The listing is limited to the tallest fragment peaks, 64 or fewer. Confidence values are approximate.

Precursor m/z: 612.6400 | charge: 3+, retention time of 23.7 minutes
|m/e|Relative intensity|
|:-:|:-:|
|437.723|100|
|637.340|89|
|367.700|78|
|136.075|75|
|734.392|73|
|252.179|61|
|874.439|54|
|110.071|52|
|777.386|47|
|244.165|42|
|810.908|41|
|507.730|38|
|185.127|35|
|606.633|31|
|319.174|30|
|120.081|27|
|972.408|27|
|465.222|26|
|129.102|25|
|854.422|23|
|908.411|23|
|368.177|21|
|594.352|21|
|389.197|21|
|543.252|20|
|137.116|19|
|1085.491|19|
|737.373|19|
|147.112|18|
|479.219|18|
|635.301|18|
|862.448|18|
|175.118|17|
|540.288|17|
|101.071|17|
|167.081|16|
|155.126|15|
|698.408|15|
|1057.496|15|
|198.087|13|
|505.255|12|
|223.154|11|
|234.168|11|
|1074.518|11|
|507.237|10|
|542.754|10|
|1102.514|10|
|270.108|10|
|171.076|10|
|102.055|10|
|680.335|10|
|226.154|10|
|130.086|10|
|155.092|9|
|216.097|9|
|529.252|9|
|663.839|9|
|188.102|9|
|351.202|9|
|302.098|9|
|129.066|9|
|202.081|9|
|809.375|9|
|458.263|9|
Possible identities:
#1 QSFFNRGHGAPPGGPGPR 99%
Modifications: none; Chemical formula: C81H118N28O22; Matched intensity: 46%; Cleavages seen: 9 of 17; Species: Homo sapiens; Neutral mass: 1834.898 Da
Peak labels:
101.07 → a(1)
110.07 → H immonium
120.08 → F immonium
129.07 → internal-GA
175.12 → y(1)
188.10 → a(2)
198.09 → b(2)-H2O
216.10 → b(2)
319.17 → y(7)++
367.70 → y(8)++
479.22 → b(8)-NH3++
507.24 → b(9)-H2O++
507.73 → b(9)-NH3++
540.29 → y(6)
542.75 → b(10)-H2O++
543.25 → b(10)-NH3++
606.63 → precursor-H2O+++
637.34 → y(7)
663.84 → y(14)++
734.39 → y(8)
737.37 → y(15)++
810.91 → y(16)++
854.42 → y(17)++
862.45 → y(10)
1074.52 → a(10)
1085.49 → b(10)-NH3
1102.51 → b(10)

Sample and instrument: Sampled organism(s): Homo sapiens. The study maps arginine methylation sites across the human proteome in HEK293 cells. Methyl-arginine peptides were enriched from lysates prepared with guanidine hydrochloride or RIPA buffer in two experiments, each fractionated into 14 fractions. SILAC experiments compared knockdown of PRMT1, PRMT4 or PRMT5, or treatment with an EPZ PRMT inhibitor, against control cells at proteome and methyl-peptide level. Conditions of this sample: strain: HEK293; material: cells; extract: total proteome; method: SILAC labelling; fraction: 07. Digestion was done with trypsin. Peptides were fragmented with HCD.